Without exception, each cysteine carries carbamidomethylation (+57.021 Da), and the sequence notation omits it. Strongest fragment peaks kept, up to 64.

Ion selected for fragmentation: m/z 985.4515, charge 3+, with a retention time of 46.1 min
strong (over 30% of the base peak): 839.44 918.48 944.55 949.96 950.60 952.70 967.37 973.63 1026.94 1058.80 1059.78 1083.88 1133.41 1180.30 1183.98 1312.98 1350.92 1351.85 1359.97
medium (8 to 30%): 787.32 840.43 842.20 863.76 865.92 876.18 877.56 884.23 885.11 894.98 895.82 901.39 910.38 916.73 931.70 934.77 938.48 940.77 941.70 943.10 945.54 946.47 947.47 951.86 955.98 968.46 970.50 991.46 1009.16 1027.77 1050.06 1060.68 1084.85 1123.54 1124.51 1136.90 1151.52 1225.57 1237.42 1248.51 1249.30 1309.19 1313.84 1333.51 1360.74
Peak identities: 1058.80 -> b(18)^2 or b(9); 1180.30 -> b(20)^2; 1359.97 -> b(24)^2; 944.55 -> b(8); 839.44 -> y(8); 1309.19 -> b(23)^2; 916.73 -> b(15)^2; 945.54 -> b(8)+i; 1237.42 -> b(21)^2; 1009.16 -> b(17)^2; 938.48 -> y(9); 840.43 -> y(8)+i; 1123.54 -> y(11)
Peptide matches:
1) VSPDRIYINYYDM(+15.99)NAANVGWNGSTFA [0.90]
Modified residues: oxidation on M13; Calculated mass: 2953.3341 Da; Share of listed intensity explained: 24%; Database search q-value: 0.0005; Taxon: Equus caballus; Stretches of unproven order: V1-I8, N9-A15, A16-N17, G19-W20, G22-S23, F25-A26

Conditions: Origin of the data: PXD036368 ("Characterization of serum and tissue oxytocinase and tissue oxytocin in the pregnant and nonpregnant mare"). The sample was prepared from Equus caballus. The sample was digested using trypsin. Instrument for these spectra: Orbitrap Fusion. Fragments were measured at unit resolution, so match them within 0.5 m/z.